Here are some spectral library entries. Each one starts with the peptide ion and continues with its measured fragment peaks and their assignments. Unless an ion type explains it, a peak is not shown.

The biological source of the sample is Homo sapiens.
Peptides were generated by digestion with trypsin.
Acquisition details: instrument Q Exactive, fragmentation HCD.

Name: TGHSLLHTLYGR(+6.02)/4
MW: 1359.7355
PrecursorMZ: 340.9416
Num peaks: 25
110.07 100 H immonium
136.08 33 Y immonium
164.11 9 y1-17
167.09 13 internal-GH-28
173.13 10 internal-SL-28
181.14 13 y1
195.09 39 internal-GH
201.12 6 internal-SL
221.13 10 y2-17
238.16 27 y2
251.15 7 internal-LH
364.70 10 b7-18^2+
367.71 18 y6-18^2+
376.71 11 y6^2+
384.20 9 y3-17
401.22 58 y3
415.22 6 b8-18^2+
420.57 7 y11^3+
424.25 10 y7-18^2+
514.31 21 y4
524.31 8 y9-18^2+
533.31 8 y9^2+
591.32 6 b6-18
615.36 32 y5
752.41 11 y6
Confidence: 0.99

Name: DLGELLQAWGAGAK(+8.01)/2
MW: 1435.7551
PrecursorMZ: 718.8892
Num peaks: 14
102.06 28 E immonium
159.09 15 W immonium
201.12 100 a2
229.12 54 b2
283.19 22 y3
286.14 19 b3
300.16 33 internal-LGE
411.25 39 y5
415.18 31 b4
597.32 34 y6
668.36 45 y7
796.42 32 y8
909.50 51 y9
1022.58 24 y10
Confidence: 0.99

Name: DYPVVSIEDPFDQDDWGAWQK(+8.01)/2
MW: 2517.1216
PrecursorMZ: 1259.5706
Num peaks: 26
136.08 15 Y immonium
155.13 17 y1
159.09 17 W immonium
169.13 54 internal-PV-28
197.13 99 internal-PV
201.12 18 internal-SI
251.10 22 a2
265.17 11 y2-18
279.10 29 b2
283.19 18 y2
296.20 78 internal-PVV
376.15 100 b3
383.23 19 internal-PVVS
447.22 17 a4
469.26 19 y3
475.22 55 b4
546.29 23 a5
574.29 30 b5
597.32 37 y5
643.31 14 b6-18
661.32 14 b6
783.41 40 y6
898.42 26 y7
1013.45 17 y8
1141.52 14 y9
1500.67 62 y12
Confidence: 0.99